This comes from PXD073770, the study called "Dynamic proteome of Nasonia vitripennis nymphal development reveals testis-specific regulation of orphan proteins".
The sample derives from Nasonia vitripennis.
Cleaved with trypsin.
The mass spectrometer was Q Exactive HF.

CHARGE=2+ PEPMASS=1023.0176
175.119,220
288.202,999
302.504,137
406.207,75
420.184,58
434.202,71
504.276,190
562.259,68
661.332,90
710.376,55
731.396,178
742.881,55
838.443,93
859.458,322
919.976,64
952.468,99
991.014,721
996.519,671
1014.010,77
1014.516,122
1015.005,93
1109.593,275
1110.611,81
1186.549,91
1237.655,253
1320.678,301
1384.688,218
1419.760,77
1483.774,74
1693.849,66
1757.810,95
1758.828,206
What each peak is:
mz,ion
175.119,y1
288.202,y2
406.207,a5
420.184,internal YGAQ
434.202,b5
504.276,y4
562.259,b6
661.332,b7
731.396,y6
859.458,y7
991.014,precursor-CH4SO++
996.519,y8
1014.010,precursor-H2O++
1014.516,precursor-NH3++
1109.593,y9
1186.549,b11
1237.655,y10
1384.688,y11
1419.760,y12-CH4SO
1483.774,y12
1757.810,b16
Sequence: AAYGAQVM[Oxidation]QLHQQVTDLR
Estimated confidence: 0.99
Not ruled out: -
Molecular formula: C87H141N27O28S | Matched intensity: 80% | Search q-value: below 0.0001 | Measured neutral mass: 2044.021 Da